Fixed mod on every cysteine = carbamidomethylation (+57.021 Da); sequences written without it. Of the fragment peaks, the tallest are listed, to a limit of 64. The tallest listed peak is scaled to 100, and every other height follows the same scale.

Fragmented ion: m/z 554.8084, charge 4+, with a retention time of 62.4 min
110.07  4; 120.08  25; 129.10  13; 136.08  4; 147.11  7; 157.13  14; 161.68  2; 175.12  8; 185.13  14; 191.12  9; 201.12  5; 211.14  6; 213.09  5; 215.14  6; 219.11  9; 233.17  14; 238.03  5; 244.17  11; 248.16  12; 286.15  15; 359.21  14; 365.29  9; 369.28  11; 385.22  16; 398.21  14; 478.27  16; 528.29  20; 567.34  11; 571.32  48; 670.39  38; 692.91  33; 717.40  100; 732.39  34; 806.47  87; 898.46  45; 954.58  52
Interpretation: IAFLDGNTAVM(ox)LGKVVSVTHK
Reliability: probable
Other contenders: none found
Mods: oxidation on M11
Chemical formula: C99H166N26O29S
Theoretical neutral mass: 2215.2035 Da
Explained intensity: 36%
Backbone bonds with an ion: 7 of 20
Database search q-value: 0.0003
Fragment ions:
110.07  4 = imm(H); 120.08  25 = imm(F); 129.10  13 = y1-H2O; 136.08  4 = ?; 147.11  7 = y1; 157.13  14 = a2; 161.68  2 = ?; 175.12  8 = ?; 185.13  14 = b2; 191.12  9 = ?; 201.12  5 = ?; 211.14  6 = ?; 213.09  5 = ?; 215.14  6 = ?; 219.11  9 = ?; 233.17  14 = ?; 238.03  5 = ?; 244.17  11 = ?; 248.16  12 = ?; 286.15  15 = ?; 359.21  14 = ?; 365.29  9 = ?; 369.28  11 = ?; 385.22  16 = y3; 398.21  14 = ?; 478.27  16 = ?; 528.29  20 = ?; 567.34  11 = ?; 571.32  48 = y5; 670.39  38 = y6; 692.91  33 = y13(2+); 717.40  100 = ?; 732.39  34 = ?; 806.47  87 = ?; 898.46  45 = ?; 954.58  52 = y9

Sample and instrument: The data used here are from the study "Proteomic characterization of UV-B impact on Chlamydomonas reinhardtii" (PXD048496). The sample comes from Chlamydomonas reinhardtii. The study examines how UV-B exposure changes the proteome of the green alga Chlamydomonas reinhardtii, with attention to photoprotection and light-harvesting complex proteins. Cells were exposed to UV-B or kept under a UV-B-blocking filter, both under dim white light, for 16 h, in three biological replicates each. Recorded for this sample: material: cells, membrane-enriched pellet; treatment: control (UV-B blocked); time: 16 h; medium: High Salt Medium. Protease used: trypsin. Recorded on Q Exactive HF.